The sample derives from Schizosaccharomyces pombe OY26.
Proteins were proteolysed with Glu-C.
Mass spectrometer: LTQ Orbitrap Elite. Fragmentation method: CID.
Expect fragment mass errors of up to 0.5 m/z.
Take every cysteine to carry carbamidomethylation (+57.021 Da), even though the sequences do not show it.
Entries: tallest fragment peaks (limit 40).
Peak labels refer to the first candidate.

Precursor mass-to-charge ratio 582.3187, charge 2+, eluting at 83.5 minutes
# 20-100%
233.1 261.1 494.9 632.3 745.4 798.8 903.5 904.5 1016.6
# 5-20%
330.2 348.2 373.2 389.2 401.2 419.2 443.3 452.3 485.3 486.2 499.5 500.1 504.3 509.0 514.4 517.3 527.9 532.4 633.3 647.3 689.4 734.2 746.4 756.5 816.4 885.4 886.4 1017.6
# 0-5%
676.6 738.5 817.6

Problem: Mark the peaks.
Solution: 389.2 (y3) | 517.3 (y4) | 632.3 (y5) | 745.4 (y6) | 373.2 (y6^2) | 816.4 (y7) | 903.5 (y8) | 348.2 (b3) | 419.2 (b4) | 532.4 (b5) | 647.3 (b6) | 330.2 (b3-H2O) | 401.2 (b4-H2O) | 514.4 (b5-H2O) | 233.1 (a2) | 504.3 (a5) | 261.1 (y2 or b2) | 443.3 (y8-H2O^2 or b8-H2O^2) | 452.3 (y8^2 or b8^2) | 509.0 (y9^2 or b9^2) | 1016.6 (y9 or b9) | 633.3 (y5+i) | 746.4 (y6+i) | 817.6 (y7+i) | 904.5 (y8+i)

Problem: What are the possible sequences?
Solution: FLSALDQKLE, probability 0.99